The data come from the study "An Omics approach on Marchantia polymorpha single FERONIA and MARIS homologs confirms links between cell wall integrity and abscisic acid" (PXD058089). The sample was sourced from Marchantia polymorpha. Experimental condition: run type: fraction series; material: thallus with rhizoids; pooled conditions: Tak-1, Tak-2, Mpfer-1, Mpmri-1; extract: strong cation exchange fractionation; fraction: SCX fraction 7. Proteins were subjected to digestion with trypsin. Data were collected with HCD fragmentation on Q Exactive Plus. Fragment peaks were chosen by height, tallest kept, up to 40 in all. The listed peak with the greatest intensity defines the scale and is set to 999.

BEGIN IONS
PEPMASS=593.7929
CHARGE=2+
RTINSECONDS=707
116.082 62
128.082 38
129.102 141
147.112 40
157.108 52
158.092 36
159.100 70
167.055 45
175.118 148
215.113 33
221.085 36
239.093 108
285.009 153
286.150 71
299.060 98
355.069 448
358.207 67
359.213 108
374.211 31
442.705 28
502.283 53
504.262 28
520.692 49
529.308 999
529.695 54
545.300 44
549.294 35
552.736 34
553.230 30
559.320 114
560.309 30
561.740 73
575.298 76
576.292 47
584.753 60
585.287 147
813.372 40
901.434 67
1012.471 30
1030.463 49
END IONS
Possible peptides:
1. REPTEAEAAGR: 99%
Theoretical neutral mass: 1185.5738 Da; Precursor mass error: -2.2 ppm; Intensity explained: 19%; Bonds covered: 5 of 10; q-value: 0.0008; Precursor neutral mass: 1185.571 Da; Stretches of unproven order: P3-E7, A9-G10
Matched peaks: 157.11 y1-H2O | 158.09 y1-NH3 | 175.12 y1 | 215.11 y2-NH3 | 286.15 b2 | 374.21 y4 | 442.71 b8++ | 585.29 parent-NH3++ | 813.37 b7 | 901.43 y9 | 1012.47 b10 | 1030.46 y10